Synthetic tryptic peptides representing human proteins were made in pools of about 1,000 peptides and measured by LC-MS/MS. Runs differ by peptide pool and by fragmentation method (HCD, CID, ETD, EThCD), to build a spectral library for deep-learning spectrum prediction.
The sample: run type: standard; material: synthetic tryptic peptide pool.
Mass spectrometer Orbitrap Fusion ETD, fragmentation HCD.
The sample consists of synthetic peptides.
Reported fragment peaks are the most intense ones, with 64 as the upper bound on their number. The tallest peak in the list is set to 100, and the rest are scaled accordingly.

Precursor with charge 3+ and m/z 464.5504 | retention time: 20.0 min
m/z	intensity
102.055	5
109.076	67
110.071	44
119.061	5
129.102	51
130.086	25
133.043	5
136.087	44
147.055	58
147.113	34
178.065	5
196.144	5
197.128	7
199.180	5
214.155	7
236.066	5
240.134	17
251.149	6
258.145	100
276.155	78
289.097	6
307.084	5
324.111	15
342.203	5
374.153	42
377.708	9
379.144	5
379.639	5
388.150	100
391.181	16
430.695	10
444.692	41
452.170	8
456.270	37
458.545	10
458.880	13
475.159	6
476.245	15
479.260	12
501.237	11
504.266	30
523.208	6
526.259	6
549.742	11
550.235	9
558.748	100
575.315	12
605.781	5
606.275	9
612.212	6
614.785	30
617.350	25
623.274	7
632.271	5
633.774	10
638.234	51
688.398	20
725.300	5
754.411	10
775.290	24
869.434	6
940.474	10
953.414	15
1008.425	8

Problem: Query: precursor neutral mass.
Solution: It comes to 1390.629 Da, via (m/z − 1.00728) × 3.

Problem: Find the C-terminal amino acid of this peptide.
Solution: Lysine (K).

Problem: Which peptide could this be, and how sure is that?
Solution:
1. (+26)-HC(cam)QADHLLDEK (0.85)

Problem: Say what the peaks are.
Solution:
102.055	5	imm E
109.076	67	unknown
110.071	44	imm H
119.061	5	unknown
129.102	51	y1-H2O+
130.086	25	y1-NH3+
133.043	5	imm C(cam)
136.087	44	a1+
147.055	58	unknown
147.113	34	y1+
178.065	5	unknown
196.144	5	unknown
197.128	7	unknown
199.180	5	unknown
214.155	7	unknown
236.066	5	unknown
240.134	17	unknown
251.149	6	internal HL
258.145	100	y2-H2O+
276.155	78	y2+
289.097	6	internal C(cam)Q
307.084	5	unknown
324.111	15	b2+
342.203	5	internal LLD
374.153	42	y3-NH3+
377.708	9	y6++
379.144	5	b6-H2O++
379.639	5	b6-NH3++
388.150	100	b6++
391.181	16	y3+
430.695	10	unknown
444.692	41	b7++
452.170	8	b3+
456.270	37	unknown
458.545	10	precursor-H2O+++
458.880	13	precursor-NH3+++
475.159	6	internal C(cam)QAD
476.245	15	unknown
479.260	12	internal DHLL
501.237	11	b8++
504.266	30	y4+
523.208	6	b4+
526.259	6	y9-NH3++
549.742	11	b9-H2O++
550.235	9	b9-NH3++
558.748	100	b9++
575.315	12	unknown
605.781	5	y10-H2O++
606.275	9	y10-NH3++
612.212	6	unknown
614.785	30	y10++
617.350	25	y5+
623.274	7	b10++
632.271	5	unknown
633.774	10	unknown
638.234	51	b5+
688.398	20	unknown
725.300	5	unknown
754.411	10	y6+
775.290	24	b6+
869.434	6	y7+
940.474	10	y8+
953.414	15	unknown
1008.425	8	unknown